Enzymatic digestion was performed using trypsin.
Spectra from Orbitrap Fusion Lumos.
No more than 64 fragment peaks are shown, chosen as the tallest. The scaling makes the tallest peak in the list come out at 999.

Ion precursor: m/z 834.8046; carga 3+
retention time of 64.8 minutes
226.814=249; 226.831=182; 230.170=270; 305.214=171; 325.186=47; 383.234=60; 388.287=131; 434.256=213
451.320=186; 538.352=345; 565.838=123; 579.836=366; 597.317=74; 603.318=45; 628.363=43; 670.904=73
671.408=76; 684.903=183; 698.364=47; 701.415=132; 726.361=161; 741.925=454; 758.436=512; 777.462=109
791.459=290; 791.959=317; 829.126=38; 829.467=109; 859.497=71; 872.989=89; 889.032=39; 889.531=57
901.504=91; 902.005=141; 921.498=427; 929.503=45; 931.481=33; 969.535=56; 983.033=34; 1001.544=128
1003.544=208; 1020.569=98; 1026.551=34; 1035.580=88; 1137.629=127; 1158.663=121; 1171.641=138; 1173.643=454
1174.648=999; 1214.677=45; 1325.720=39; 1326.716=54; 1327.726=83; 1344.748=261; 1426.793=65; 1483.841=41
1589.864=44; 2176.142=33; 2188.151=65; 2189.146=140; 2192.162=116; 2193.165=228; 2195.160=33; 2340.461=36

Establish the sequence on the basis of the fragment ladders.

The precursor, m/z 834.8046 with charge state 3+, has neutral mass 2501.392 Da.

With water plus a proton (19.018) as the starting point, the y ladder from the C-terminus reads:
y1 451.320: +432.302 = K(+304.21)
y2 538.352: +87.032 = S
y3 701.415: +163.063 = Y
y4 758.436: +57.021 = G
y5 921.498: +163.062 = Y
y6 1020.569: +99.071 = V
y(n) 1344.748: +324.179 = a gap, left open
Delta mass, final y ion to intact peptide (MH+): 1157.65 = a gap, left open

b ladder as read from the N-terminus, with a proton (1.007) as the base:
b1 434.256: +433.249 = E with the terminal +304.21
b2 597.317: +163.061 = Y
b3 726.361: +129.044 = E
b4 1158.663: +432.302 = K(+304.21)

Partial sequence: [TMTpro]-EYEK[TMTpro]<324.179>VYGYSK[TMTpro].

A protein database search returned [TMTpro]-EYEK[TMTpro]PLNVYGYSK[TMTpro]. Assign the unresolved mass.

324.179 = PLN (calculated 324.180)
Its calculated mass is 2501.399 Da, and the precursor gives 2501.392.

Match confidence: 0.99
Interpreted peaks:
| m/z | ion |
|---|---|
| 451.320 | y1 |
| 538.352 | y2 |
| 701.415 | y3 |
| 758.436 | y4 |
| 921.498 | y5 |
| 1020.569 | y6 |
| 1344.748 | y9 |
| 889.032 | y10^2+ |
| 434.256 | b1 |
| 597.317 | b2 |
| 726.361 | b3 |
| 1158.663 | b4 |
| 579.836 | b4^2+ |
| 628.363 | b5^2+ |
| 684.903 | b6^2+ |
| 741.925 | b7^2+ |
| 791.459 | b8^2+ |
| 872.989 | b9^2+ |
| 901.504 | b10^2+ |
| 983.033 | b11^2+ |
| 1026.551 | b12^2+ |
| 1003.544 | y6-NH3 |
| 1327.726 | y9-NH3 |
| 698.364 | a3 |
| 829.126 | parent-NH3^3+ |
| 325.186 | int(PLN) |
| 305.214 | tag ion |
| 791.959 | b8^2+ isotope |
| 829.467 | parent-NH3^3+ isotope |
| 889.531 | y10^2+ isotope |
| 902.005 | b10^2+ isotope |